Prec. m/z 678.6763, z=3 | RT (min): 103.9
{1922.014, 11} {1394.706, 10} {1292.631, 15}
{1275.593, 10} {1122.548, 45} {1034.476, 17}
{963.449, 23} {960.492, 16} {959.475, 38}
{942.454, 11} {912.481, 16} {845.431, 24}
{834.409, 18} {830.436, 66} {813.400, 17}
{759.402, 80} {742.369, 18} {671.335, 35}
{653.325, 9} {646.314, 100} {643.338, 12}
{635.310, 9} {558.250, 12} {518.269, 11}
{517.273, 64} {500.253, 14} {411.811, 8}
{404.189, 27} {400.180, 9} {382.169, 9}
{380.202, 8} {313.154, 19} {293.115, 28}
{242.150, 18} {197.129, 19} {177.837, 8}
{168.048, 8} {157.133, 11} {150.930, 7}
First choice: AAVPSGASTGIYEALELRDN (90%)
Chemical formula: C87H140N24O32 | Calculated mass: 2033.0065 Da | Explained intensity: 67% | Backbone bonds with an ion: 9 of 19 | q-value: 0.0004 | Observed mass: 2033.007 Da | Specificity: one end was not made by the enzyme
Assignments:
m/z 197.13: int(VP)
m/z 242.15: b(3)
m/z 293.12: int(YE)
m/z 380.20: y(6)²⁺
m/z 400.18: int(PSGAS)
m/z 404.19: y(3)
m/z 500.25: y(4)-NH3
m/z 517.27: y(4)
m/z 646.31: y(5)
m/z 742.37: b(9)
m/z 759.40: y(6)
m/z 813.40: y(7)-NH3
m/z 830.44: y(7)
m/z 912.48: b(11)
m/z 942.45: y(8)-NH3
m/z 959.48: y(8)
m/z 1122.55: y(9)
m/z 1292.63: y(11)

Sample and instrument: Sample: Mus musculus. The digestion used trypsin. Recorded with HCD fragmentation (instrument: Orbitrap Exploris 480).